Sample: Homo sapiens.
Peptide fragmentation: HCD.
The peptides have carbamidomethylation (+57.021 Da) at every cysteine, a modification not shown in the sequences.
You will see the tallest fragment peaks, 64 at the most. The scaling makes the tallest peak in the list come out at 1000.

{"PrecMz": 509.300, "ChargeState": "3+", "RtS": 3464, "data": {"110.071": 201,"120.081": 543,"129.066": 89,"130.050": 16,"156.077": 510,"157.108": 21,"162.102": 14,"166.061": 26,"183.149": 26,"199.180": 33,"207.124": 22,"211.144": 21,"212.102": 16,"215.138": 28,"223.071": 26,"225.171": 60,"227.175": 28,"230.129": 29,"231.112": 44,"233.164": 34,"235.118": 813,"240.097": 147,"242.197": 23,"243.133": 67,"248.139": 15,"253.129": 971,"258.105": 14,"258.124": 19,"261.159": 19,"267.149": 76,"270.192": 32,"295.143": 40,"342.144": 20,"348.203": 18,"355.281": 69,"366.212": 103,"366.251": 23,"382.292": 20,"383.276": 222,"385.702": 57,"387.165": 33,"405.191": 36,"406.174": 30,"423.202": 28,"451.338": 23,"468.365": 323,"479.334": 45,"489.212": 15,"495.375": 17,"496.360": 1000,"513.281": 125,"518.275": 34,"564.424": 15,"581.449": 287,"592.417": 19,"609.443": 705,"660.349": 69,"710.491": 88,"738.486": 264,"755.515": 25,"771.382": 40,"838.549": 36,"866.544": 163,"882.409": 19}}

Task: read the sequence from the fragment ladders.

From precursor m/z 509.300 and charge 3+, the neutral mass comes to 1524.878 Da.

y-ion series, C-terminus onward, starting at 19.018 (water plus a proton):
y1 156.077: +137.059 = H
y2 253.129: +97.052 = P
y3 366.212: +113.083 = L/I
y4 513.281: +147.069 = F
y5 660.349: +147.068 = F
Subtracting the last y ion from MH+: 865.54 = residues not identified by this step

b series (read from the N-terminus; start 1.007, a proton):
b2 270.192: +269.185 = a gap that fits L/I + R (order open)
b3 383.276: +113.084 = L/I
b4 496.360: +113.084 = L/I
b5 609.443: +113.083 = L/I
b6 738.486: +129.043 = E
b7 866.544: +128.058 = Q

That gives [269.185]LLLEQFFLPH; these steps do not settle the rest. L = Leu or Ile.

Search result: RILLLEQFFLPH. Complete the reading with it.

- RI: calculated 269.185, observed 269.185
Its calculated mass is 1524.882 Da, and the precursor gives 1524.878.

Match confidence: 99%
Annotation: 496.36 b4, 253.13 y2, 235.12 y2-18, 609.44 b5, 120.08 imm(F), 156.08 y1, 468.37 a4, 581.45 a5, 738.49 b6, 383.28 b3, 110.07 imm(H), 866.54 b7, 513.28 y4, 366.21 y3, 710.49 a6, 267.15 int(FF-28), 660.35 y5, 355.28 a3, 243.13 int(LE), 479.33 b4-17, 295.14 int(FF), 771.38 y6-17, 838.55 a7, 233.16 int(FL-28), 199.18 int(IL-28), 270.19 b2, 227.18 int(IL), 215.14 int(LE-28), 423.20 int(QFF), 183.15 int(LP-28), 366.25 b3-17, 242.20 a2, 211.14 int(LP), 261.16 int(FL), 592.42 b5-17, 348.20 y3-18